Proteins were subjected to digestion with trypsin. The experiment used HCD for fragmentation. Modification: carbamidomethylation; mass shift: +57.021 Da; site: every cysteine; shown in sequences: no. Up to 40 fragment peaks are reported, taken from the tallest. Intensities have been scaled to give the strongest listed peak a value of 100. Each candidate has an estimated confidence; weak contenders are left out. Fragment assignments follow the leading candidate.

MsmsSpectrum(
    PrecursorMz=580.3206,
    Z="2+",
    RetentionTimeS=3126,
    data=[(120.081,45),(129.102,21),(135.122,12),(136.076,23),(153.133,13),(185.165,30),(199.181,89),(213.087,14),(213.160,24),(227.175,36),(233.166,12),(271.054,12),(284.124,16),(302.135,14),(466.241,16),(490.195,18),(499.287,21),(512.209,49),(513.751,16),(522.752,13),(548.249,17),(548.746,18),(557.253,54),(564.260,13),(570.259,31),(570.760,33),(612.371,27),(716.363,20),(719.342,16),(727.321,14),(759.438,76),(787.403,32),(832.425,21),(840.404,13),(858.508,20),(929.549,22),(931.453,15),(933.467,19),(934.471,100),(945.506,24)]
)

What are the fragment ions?
- y6, 759.438
- imm F, 120.081
- y5, 612.371
- y8, 929.549
- y4, 499.287
- y7, 858.508
- b3-H2O, 284.124
- b3, 302.135
- b2-H2O, 213.087

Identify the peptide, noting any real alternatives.
ETAVFINISR[Label:13C(6)15N(4)]
ID confidence: near certain, 99%

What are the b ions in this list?
b3.

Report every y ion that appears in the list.
y4, y5, y6, y7 and y8.

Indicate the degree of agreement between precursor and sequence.
The computed m/z is 580.3209; the error is therefore -0.5 ppm.